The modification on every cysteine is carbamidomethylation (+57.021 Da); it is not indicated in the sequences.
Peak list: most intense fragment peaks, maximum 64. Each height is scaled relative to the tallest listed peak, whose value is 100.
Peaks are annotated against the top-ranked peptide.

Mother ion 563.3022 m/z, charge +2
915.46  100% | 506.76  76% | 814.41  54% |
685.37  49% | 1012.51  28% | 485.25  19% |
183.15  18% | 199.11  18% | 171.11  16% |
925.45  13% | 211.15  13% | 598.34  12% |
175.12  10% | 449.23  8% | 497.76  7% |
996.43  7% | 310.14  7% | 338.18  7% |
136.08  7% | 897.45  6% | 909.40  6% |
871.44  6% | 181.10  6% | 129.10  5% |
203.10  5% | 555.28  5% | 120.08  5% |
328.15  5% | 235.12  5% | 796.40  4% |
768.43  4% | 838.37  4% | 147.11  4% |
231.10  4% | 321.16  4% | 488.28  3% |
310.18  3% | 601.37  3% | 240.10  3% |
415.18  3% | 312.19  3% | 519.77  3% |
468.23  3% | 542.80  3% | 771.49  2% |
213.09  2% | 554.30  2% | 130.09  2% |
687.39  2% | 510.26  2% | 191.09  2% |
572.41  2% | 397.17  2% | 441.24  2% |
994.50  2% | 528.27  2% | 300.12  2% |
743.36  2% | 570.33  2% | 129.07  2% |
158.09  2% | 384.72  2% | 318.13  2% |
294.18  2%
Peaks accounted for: immonium F 120.08; immonium Y 136.08; y_1-NH3 158.09; int(PT-CO) 171.11; y_1 175.12; int(PT-H2O) 181.10; a_2 183.15; int(PT) 199.11; int(TE-CO) 203.10; b_2 211.15; int(TE-H2O) 213.09; int(TE) 231.10; b_3-H2O 294.18; int(TES-H2O) 300.12; int(PTE-H2O) 310.14; b_3 312.19; int(TES) 318.13; y_2-NH3 321.16; int(PTE) 328.15; y_2 338.18; int(PTES) 415.18; b_4 441.24; y_7-H2O²⁺ 449.23; y_3-NH3 468.23; y_3 485.25; y_8-H2O²⁺ 497.76; y_8²⁺ 506.76; b_5-H2O 510.26; b_5 528.27; parent-H2O²⁺ 554.30; y_4 598.34; y_5 685.37; y_6-H2O 796.40; y_6 814.41; y_7-H2O 897.45; y_7 915.46; y_8-H2O 994.50; y_8 1012.51
Call: LPTESLFYR
Reliability: confident, 99%
Modified residues: none
Formula: C53H80N12O15
Error: +2.9 ppm
Bonds covered: 8 of 8
Source protein: Probable methyltransferase-like protein 25 (METTL25, Q8N6Q8)
Protein positions: 469-477
Order taken from the database: none

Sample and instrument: Organism(s): Homo sapiens. Peptides were fragmented with HCD.